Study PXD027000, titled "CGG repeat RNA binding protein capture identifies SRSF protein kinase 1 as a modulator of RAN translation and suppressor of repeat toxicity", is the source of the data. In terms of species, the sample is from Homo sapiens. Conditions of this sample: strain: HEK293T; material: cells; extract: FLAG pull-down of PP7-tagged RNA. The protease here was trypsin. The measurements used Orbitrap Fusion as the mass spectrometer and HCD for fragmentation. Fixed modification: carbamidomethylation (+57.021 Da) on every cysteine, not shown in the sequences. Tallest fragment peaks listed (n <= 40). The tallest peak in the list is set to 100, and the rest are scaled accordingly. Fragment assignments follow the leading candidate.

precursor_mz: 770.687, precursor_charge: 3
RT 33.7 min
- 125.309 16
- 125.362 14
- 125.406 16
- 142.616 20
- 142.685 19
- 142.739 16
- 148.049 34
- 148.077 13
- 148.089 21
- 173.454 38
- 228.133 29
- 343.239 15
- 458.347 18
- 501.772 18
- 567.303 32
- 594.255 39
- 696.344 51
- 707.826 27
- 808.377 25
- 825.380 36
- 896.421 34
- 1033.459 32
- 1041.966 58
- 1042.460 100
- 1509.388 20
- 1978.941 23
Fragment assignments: b2+ (228.133), y6+ (567.303), y7+ (696.344), b13++ (707.826), y8+ (825.380), y9+ (896.421), y20-NH3++ (1033.459), y20++ (1041.966), y20++ M+1 (1042.460)
Peptide: LNPHR[Label:13C(6)]ESDGASDEAEESGSQGK[Label:2H(4)] [toss-up]
Measured neutral mass: 2309.039 Da